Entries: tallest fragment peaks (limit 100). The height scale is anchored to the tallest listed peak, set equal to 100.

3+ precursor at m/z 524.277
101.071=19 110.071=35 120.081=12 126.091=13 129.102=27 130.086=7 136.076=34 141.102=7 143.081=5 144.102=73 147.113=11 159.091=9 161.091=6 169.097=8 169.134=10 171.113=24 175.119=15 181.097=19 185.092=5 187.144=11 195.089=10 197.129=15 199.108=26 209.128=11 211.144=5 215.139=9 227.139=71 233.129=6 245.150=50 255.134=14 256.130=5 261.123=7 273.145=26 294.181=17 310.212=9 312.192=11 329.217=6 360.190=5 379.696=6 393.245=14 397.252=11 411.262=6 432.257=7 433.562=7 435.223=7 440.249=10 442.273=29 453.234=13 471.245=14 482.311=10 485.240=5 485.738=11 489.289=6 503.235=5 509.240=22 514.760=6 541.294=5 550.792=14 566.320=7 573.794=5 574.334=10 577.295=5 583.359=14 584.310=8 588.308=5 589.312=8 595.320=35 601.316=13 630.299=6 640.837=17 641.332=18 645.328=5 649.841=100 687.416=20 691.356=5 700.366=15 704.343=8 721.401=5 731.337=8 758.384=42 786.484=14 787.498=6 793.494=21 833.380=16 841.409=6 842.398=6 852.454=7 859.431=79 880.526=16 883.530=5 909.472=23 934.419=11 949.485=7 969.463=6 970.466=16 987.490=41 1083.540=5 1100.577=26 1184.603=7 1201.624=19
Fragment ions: y1 +K 147.113 | y4²⁺ +NGV 209.128 | y8 859.431 | y9 +Q 987.490 | y10 +I 1100.577 | y10²⁺ 550.792 | b4 471.245 | y1-H2O 129.102 | y1-NH3 130.086 | y9-NH3 970.466 | y9-H2O²⁺ 485.240 | y9-NH3²⁺ 485.738 | b4-H2O 453.234 | b5-H2O 566.320 | imm. Q 101.071
Possible sequences:
- LDELIQELCPNGVK (strong, 90%)
PTMs: none; Molecular formula: C68H115N17O23S; Intensity explained: 19%; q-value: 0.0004; Source protein: Restriction endonuclease subunit S (CXT95_03110, A0AAX0WMW6); Species: Akkermansia muciniphila; Stretches of unproven order: L1-L4, E7-P10, N11-V13

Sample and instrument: The sample under study is from Akkermansia muciniphila ATCC BAA-835. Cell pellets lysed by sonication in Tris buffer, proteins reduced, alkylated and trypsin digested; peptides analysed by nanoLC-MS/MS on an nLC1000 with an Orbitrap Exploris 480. Experimental condition: strain: MucT (ATCC BAA-835); material: cells; medium: basal medium; treatment: vehicle control; time: 21 h. Protein digestion was performed with trypsin. Measured on Orbitrap Exploris 480 (HCD).